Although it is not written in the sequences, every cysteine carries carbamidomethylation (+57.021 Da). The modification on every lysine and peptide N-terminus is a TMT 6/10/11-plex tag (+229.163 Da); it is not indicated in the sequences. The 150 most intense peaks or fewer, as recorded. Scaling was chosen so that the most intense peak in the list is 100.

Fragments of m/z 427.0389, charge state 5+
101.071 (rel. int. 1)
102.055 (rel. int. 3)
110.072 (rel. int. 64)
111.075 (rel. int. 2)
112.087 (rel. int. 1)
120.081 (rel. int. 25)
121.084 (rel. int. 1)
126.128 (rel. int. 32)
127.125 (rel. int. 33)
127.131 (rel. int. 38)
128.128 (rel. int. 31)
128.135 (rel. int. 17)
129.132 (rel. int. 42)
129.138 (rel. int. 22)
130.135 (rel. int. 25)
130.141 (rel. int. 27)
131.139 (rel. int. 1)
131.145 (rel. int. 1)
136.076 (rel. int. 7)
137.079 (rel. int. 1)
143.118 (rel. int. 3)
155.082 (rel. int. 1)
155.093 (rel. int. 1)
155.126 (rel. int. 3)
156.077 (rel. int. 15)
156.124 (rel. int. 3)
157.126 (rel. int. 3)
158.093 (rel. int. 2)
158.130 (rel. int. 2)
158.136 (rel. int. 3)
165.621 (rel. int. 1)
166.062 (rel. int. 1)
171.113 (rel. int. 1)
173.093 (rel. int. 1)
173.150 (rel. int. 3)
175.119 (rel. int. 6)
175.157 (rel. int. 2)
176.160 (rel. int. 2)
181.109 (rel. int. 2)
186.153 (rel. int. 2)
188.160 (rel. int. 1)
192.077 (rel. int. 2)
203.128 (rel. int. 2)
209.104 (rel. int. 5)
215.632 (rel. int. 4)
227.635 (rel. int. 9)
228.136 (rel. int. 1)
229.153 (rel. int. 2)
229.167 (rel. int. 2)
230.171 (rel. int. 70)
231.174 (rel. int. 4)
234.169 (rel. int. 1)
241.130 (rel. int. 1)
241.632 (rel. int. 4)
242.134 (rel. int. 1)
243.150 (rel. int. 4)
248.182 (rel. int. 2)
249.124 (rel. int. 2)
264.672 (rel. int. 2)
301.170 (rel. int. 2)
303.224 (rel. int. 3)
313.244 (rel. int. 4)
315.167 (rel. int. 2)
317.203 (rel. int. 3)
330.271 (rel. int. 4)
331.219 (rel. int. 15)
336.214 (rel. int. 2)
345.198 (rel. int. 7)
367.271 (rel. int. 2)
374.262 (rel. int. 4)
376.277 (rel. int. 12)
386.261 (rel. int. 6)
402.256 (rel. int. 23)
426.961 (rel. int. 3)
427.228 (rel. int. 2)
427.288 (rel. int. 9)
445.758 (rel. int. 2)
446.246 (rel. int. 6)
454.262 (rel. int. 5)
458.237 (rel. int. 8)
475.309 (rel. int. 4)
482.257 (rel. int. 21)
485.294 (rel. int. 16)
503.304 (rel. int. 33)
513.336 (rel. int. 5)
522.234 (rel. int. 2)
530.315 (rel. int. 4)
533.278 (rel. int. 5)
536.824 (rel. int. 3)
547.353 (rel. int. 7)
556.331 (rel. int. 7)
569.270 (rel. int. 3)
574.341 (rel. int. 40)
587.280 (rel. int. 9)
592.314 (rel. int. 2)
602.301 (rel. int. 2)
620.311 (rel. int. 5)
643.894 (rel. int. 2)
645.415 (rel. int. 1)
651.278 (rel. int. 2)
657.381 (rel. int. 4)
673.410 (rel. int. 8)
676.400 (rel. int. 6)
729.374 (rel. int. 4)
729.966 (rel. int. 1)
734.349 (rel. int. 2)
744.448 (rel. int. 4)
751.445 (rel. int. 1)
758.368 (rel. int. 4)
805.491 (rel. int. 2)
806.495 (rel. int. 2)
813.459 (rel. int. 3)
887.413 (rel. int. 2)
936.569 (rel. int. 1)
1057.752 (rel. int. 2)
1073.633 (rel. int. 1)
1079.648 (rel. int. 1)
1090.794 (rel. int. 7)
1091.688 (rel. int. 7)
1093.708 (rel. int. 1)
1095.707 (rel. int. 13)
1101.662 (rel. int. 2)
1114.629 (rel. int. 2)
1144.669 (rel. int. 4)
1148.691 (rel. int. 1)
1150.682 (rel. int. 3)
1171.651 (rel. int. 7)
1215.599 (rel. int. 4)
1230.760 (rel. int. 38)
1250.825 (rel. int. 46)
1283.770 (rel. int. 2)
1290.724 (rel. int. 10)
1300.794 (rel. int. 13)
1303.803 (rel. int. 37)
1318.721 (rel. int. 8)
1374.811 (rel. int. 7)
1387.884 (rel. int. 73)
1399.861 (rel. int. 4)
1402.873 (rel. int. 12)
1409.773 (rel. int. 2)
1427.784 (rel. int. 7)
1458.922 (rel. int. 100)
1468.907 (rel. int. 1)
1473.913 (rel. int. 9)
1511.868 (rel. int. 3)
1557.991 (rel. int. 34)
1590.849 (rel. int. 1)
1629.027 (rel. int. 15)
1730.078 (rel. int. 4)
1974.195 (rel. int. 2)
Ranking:
1. SESSHKGFHYKH - 99%
Precursor mass error: +0.1 ppm; Bonds covered: 11 of 11; Protein match: Coiled-coil domain-containing protein 50 (CCDC50, Q8IVM0); Taxon: Homo sapiens; Precursor neutral mass: 2130.158 Da
Labelled peaks:
- whole tag, 230.17
- immonium H, 110.07
- reporter ion, 129.13
- reporter ion, 127.13
- reporter ion, 127.13
- reporter ion, 126.13
- reporter ion, 128.13
- reporter ion, 130.14
- reporter ion, 130.14
- immonium F, 120.08
- reporter ion, 129.14
- reporter ion, 128.14
- y1, 156.08
- a8, 1290.72
- b8, 1318.72
- b7, 1171.65
- immonium Y, 136.08
- y7, 1374.81
- b2, 446.25
- y3, 676.40
- b4, 620.31
- b3, 533.28
- y2, 513.34
- whole tag 13C, 231.17
- y8, 1511.87
- b1, 317.20
- y4, 813.46
- immonium E, 102.06
- a4, 592.31
- b4-H2O, 602.30
- immonium H 13C, 111.08
- b6, 1114.63
- reporter ion, 131.14
- reporter ion, 131.15
- immonium F 13C, 121.08
- immonium Y 13C, 137.08

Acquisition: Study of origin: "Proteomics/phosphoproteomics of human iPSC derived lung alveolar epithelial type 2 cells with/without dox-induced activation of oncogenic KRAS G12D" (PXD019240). Sample organism: Homo sapiens. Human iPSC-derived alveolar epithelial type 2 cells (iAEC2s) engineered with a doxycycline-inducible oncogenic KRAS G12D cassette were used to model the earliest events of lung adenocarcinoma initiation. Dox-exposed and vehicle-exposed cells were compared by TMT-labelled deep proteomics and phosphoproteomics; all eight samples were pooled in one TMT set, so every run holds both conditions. Sample conditions: strain: iPSC line with NKX2-1 GFP and SFTPC tdTomato reporters; material: iPSC-derived alveolar epithelial type 2 cells; genotype: doxycycline-inducible KRAS G12D in AAVS1; extract: whole proteome; tmt mix: doxycycline vs vehicle. The proteins were cleaved with trypsin. Note that the instrument was Q Exactive HF-X. Fragments with a clear isotope pattern were recalculated as singly charged ions.